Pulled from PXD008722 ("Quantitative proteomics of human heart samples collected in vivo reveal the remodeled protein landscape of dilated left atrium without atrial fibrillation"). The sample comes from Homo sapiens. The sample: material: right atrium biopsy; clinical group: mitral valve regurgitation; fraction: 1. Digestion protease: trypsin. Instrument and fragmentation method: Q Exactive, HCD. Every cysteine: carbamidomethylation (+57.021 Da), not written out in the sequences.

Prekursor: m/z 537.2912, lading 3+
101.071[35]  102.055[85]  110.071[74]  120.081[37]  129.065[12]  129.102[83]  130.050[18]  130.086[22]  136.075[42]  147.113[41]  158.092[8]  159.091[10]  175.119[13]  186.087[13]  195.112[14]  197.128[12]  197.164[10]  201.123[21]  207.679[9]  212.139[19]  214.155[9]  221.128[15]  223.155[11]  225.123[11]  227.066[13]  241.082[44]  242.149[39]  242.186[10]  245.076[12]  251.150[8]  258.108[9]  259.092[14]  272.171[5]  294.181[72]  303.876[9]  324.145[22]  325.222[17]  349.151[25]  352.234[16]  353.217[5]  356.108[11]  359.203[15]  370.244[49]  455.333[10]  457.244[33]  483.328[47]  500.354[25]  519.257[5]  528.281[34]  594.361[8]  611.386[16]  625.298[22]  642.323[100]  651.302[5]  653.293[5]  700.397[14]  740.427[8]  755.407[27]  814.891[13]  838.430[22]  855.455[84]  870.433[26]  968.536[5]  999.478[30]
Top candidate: KIQLQEDINAYFK (confidence 0.99)
Mods: none | Elemental formula: C74H116N18O22 | Intensity explained: 70% | Bond coverage: 11 of 12 | Source protein: Utrophin (UTRN, P46939) | Species: Homo sapiens | Neutral mass: 1608.852 Da
Interpreted peaks:
101.071 → immonium Q
102.055 → immonium E
120.081 → immonium F
129.102 → y1-H2O
130.086 → y1-NH3
136.075 → immonium Y
147.113 → y1
158.092 → int NA-CO
186.087 → int NA
214.155 → int IQ-CO
227.066 → int ED-H2O
242.149 → int IQ
242.186 → b2
245.076 → int ED
258.108 → int QE
294.181 → y2
349.151 → int NAY
352.234 → b3-H2O
353.217 → b3-NH3
370.244 → b3
455.333 → a4
457.244 → y3
483.328 → b4
528.281 → y4
594.361 → b5-NH3
611.386 → b5
625.298 → y5-NH3
642.323 → y5
740.427 → b6
755.407 → y6
838.430 → b7-NH3
855.455 → b7
870.433 → y7
968.536 → b8
999.478 → y8